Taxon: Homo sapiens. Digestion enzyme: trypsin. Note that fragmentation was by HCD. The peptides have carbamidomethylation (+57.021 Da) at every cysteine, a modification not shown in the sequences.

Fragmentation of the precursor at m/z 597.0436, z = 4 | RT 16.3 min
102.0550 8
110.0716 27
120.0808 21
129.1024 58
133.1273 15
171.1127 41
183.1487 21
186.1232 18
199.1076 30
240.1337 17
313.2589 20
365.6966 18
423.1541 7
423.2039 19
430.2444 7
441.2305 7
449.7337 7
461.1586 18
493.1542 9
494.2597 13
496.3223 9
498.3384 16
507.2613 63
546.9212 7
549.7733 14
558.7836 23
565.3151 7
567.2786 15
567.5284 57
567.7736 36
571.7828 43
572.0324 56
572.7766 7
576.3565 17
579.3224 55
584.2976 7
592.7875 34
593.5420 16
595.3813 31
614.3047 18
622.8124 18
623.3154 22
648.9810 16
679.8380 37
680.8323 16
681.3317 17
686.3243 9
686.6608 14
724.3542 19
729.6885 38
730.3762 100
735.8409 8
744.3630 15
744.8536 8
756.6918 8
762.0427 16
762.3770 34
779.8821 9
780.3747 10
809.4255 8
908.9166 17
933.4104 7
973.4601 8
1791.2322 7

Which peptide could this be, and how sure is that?
* TPLEKEEAENQEEKPEKNSR	almost certain

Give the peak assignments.
102.0550 [Imm-E], 171.1127 [a2], 199.1076 [b2], 365.6966 [y6++], 441.2305 [b4], 449.7337 [b8++], 494.2597 [y8++], 549.7733 [y9-H2O++], 558.7836 [y9++], 571.7828 [y19++++], 572.0324 [y19++++ M+1], 592.7875 [parent-NH3++++], 614.3047 [y10-NH3++], 622.8124 [y10++], 623.3154 [y10++ M+1], 648.9810 [y16+++], 679.8380 [y11++], 729.6885 [y18+++], 730.3762 [y6], 735.8409 [y12-NH3++], 744.3630 [y12++], 762.0427 [y19+++], 762.3770 [y19+++ M+1], 779.8821 [y13++], 908.9166 [y15++]